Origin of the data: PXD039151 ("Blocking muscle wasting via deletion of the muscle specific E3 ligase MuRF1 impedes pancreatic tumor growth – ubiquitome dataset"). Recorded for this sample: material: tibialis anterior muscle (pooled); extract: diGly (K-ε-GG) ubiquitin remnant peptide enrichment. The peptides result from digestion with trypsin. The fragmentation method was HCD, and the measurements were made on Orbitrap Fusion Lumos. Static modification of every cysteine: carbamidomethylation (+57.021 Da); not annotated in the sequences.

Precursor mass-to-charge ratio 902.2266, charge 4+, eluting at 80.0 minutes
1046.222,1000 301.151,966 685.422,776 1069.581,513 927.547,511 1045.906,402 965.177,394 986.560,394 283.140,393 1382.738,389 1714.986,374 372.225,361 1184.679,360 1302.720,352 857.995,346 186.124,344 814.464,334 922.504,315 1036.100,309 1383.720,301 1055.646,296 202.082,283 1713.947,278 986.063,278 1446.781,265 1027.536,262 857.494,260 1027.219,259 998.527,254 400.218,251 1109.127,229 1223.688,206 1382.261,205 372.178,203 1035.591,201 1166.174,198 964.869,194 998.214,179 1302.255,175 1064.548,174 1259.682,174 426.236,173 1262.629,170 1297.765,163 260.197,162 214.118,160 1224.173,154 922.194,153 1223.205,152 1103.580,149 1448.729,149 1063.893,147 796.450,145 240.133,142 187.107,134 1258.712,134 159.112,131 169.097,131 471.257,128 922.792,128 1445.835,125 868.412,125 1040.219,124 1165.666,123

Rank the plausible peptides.
* VSNVAGSVECSADLFVKEPATFIEKLEPSQLLK [firm, 99%]

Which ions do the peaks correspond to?
159.112 (a2), 169.097 (b2-H2O), 186.124 (internal-NV-CO), 187.107 (b2), 202.082 (internal-SN), 214.118 (internal-NV), 260.197 (y2), 283.140 (b3-H2O), 301.151 (b3), 372.225 (a4), 400.218 (b4), 426.236 (internal-KEPA), 471.257 (b5), 685.422 (y6), 796.450 (y7-H2O), 814.464 (y7), 857.494 (y15++), 857.995 (y15++ isotope), 927.547 (y8), 986.063 (y17++), 986.560 (y17++ isotope), 1035.591 (y18++), 1036.100 (y18++ isotope), 1055.646 (y9), 1109.127 (y19++), 1165.666 (y20++), 1166.174 (y20++ isotope), 1184.679 (y10), 1223.205 (y21++), 1258.712 (y22++), 1297.765 (y11), 1382.261 (y24++), 1446.781 (y25++), 1713.947 (y15)

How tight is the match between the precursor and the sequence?
The theoretical m/z is 902.2247, which gives an error of +2.1 ppm.